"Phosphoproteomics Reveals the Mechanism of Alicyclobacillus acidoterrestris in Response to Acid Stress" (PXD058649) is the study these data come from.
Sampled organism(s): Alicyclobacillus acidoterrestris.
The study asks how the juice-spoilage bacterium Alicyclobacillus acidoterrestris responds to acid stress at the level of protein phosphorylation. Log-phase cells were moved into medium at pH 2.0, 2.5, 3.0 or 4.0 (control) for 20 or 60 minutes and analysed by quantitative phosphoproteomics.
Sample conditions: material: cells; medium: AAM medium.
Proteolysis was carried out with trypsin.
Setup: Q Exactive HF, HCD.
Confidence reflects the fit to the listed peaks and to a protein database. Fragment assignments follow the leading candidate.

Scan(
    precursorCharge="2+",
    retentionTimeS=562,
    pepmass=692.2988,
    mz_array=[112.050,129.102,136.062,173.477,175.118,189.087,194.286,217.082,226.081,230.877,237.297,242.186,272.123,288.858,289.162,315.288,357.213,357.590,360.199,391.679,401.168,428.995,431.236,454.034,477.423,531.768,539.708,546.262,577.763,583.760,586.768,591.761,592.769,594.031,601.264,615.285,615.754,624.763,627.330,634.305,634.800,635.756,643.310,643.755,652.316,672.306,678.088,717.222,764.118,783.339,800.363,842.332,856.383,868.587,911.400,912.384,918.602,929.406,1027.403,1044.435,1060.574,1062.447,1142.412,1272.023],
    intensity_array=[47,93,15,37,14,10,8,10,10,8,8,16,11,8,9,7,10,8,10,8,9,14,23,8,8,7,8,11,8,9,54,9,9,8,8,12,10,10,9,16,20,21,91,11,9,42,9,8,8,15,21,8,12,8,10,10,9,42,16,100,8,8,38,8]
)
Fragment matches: {"y1 +R": 175.118, "y2 +N": 289.162, "y3 +A": 360.199, "y4 +A": 431.236, "y5 +D": 546.262, "y10": 1142.412, "y11^2+ +K": 635.756, "b2 +IK": 242.186, "b3 +D": 357.213, "y6-98": 615.285, "y7-98": 672.306, "y8-98": 800.363, "y9-98": 929.406, "y10-98": 1044.435, "y11-98^2+": 586.768, "b10-17^2+": 539.708, "prec-98^2+": 643.310}
Shortlist:
- IKDEQGS(+79.97)DAANR (confidence 0.99)
Elemental formula: C51H87N18O25P
Monoisotopic mass: 1382.5827 Da
Intensity explained: 46%
Cleavages seen: 8 of 11
Protein: Isocitrate dehydrogenase [NADP] (icd, T0C367)
Location: 266-277
Precursor neutral mass: 1382.583 Da
Residues the ladder does not order: E4-S7